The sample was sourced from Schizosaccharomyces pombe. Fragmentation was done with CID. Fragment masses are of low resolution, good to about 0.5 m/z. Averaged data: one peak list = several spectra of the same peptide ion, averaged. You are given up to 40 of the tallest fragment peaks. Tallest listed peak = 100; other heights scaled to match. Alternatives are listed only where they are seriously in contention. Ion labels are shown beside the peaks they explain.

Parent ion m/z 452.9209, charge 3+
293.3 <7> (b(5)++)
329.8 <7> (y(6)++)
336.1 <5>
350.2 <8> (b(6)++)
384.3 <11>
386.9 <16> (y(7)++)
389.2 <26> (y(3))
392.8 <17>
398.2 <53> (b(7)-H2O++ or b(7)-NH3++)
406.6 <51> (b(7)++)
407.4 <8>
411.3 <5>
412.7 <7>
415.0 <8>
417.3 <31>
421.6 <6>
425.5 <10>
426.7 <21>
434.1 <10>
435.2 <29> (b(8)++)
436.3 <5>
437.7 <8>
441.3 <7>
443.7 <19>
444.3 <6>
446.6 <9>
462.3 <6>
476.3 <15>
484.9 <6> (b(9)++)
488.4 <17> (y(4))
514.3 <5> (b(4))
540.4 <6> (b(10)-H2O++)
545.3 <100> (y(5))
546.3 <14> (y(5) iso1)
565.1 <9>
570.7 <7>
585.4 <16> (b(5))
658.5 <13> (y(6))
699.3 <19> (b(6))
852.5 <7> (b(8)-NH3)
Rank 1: DRELANLGVELK (99%)
Modifications: none
Calculated mass: 1355.7409 Da
Explained intensity: 63%
Bond coverage: 6 of 11
Protein: Endocytosis protein end4 (end4, Q9P6L5)
Protein positions: 615-626